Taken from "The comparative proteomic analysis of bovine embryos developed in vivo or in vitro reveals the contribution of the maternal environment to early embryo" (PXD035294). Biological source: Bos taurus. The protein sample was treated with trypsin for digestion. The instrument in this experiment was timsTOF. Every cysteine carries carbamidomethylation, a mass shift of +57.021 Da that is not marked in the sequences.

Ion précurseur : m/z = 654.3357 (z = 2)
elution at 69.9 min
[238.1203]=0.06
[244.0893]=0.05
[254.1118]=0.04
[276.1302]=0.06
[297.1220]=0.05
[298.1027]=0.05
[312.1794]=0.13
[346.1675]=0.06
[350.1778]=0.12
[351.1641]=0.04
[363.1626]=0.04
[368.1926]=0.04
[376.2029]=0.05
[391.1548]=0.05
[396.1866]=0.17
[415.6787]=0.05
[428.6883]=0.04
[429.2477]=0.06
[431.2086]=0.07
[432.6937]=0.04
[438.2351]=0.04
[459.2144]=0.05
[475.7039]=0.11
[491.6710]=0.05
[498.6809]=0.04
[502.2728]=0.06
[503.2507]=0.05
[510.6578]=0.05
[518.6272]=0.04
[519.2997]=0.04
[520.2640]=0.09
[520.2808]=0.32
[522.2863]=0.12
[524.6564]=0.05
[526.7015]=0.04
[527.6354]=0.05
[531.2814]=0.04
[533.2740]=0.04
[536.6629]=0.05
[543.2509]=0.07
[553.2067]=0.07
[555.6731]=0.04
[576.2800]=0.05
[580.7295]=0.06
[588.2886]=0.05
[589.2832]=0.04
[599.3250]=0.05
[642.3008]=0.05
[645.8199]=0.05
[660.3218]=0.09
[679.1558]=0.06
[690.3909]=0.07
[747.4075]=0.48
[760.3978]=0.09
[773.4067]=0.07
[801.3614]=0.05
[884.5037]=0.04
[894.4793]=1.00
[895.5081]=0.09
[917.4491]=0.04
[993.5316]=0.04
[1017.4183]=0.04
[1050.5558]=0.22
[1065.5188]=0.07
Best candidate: EQGVFGGIPTFR (confidence 90%)
PTMs: none; Formula: C60H90N16O17; Matched intensity: 47%; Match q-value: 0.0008; Precursor neutral mass: 1306.657 Da
Interpreted peaks: 894.4793 (y8); 747.4075 (y7); 520.2808 (y4); 1050.5558 (y10); 396.1866 (b4-H2O); 690.3909 (y6); 543.2509 (b5-H2O); 502.2728 (y4-H2O); 503.2507 (y4-NH3); 645.8199 (prec-NH3²⁺); 298.1027 (b3-NH3); 297.1220 (b3-H2O); 993.5316 (y9)